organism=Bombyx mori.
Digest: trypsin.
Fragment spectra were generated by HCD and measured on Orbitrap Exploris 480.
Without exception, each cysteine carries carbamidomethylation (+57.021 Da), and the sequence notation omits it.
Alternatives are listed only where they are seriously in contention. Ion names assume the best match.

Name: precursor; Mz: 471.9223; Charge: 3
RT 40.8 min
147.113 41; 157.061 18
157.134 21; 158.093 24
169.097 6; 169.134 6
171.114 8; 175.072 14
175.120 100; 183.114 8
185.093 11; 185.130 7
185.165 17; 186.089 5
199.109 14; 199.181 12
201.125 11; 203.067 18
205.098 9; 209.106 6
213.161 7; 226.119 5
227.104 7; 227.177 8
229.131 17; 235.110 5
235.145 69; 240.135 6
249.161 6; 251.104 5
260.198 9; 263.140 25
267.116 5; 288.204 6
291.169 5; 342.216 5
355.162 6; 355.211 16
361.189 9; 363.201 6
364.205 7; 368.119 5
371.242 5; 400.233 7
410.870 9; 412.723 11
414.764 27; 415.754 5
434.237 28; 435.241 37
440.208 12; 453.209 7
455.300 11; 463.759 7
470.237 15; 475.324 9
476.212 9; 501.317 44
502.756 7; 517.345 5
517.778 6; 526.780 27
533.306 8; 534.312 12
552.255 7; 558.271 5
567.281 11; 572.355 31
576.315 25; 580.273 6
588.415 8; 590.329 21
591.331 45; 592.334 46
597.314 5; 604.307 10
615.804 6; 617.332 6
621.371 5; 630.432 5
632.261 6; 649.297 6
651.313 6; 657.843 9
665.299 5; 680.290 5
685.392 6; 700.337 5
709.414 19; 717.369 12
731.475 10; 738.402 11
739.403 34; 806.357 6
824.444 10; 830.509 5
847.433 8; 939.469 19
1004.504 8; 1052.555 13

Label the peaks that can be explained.
175.120 [y1] | 501.317 [y4] | 572.355 [y5] | 709.414 [y6] | 355.211 [y6^2] | 824.444 [y7] | 412.723 [y7^2] | 939.469 [y8] | 470.237 [y8^2] | 1052.555 [y9] | 526.780 [y9^2] | 576.315 [y10^2] | 657.843 [y11^2] | 263.140 [b2] | 158.093 [y1-NH3] | 517.778 [y9-H2O^2] | 235.145 [a2] | 368.119 [int DDH]

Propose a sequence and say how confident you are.
1. VYVLDDHAPTKR (prob. 99%)

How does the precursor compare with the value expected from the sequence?
Computed m/z 471.9210, giving +2.7 ppm error.

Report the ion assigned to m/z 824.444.
m/z 824.444 is due to y7, that is, the last 7 residues (DHAPTKR), charge 1+.